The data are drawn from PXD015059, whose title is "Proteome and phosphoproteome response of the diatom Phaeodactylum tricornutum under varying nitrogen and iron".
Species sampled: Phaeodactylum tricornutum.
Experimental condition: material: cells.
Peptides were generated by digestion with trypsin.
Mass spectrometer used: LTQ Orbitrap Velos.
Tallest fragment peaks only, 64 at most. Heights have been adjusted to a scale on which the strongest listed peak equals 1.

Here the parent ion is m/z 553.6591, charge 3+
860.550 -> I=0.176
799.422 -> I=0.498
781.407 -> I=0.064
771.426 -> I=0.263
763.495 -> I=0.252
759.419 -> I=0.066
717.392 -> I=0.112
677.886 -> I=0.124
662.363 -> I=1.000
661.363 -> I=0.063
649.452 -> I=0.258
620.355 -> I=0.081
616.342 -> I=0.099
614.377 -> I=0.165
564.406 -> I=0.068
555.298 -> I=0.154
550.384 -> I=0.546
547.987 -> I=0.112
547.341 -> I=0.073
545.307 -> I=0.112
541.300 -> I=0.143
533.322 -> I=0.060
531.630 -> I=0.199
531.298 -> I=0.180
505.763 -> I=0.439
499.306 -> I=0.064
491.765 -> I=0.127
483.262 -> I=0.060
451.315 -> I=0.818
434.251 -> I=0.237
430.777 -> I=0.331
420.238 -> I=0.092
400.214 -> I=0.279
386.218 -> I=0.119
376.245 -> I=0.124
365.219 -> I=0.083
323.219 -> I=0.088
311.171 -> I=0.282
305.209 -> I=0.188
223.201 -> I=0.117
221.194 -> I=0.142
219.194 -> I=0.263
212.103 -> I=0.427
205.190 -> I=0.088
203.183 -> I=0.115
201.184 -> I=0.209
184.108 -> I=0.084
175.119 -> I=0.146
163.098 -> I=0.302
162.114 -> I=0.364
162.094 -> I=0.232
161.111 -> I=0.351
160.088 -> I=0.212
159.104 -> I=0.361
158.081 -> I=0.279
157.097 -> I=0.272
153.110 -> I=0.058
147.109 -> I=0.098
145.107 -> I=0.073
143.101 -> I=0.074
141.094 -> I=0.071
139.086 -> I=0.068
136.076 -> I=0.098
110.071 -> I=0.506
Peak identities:
| m/z | ion |
|---|---|
| 451.315 | y1 |
| 550.384 | y2 |
| 649.452 | y3 |
| 763.495 | y4 |
| 860.550 | y5 |
| 430.777 | y5 2+ |
| 499.306 | y6 2+ |
| 434.251 | b1 |
| 547.341 | b2 |
| 662.363 | b3 |
| 799.422 | b4 |
| 400.214 | b4 2+ |
| 505.763 | b6 2+ |
| 555.298 | b7 2+ |
| 781.407 | b4-H2O |
| 771.426 | a4 |
| 547.987 | precursor-NH3 3+ |
| 184.108 | int. PN-CO |
| 212.103 | int. PN |
| 311.171 | int. PNV |
| 110.071 | immonium H |
| 305.209 | cleaved tag |
Candidates, best first:
1. (itraq8)-ELDHPNVVK(itraq8), probability 99%
Theoretical neutral mass: 1657.9613 Da
Precursor mass error: -3.5 ppm
Bonds covered: 8 of 8
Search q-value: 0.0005
Species: Phaeodactylum tricornutum
Observed mass: 1657.955 Da
Order taken from the database: none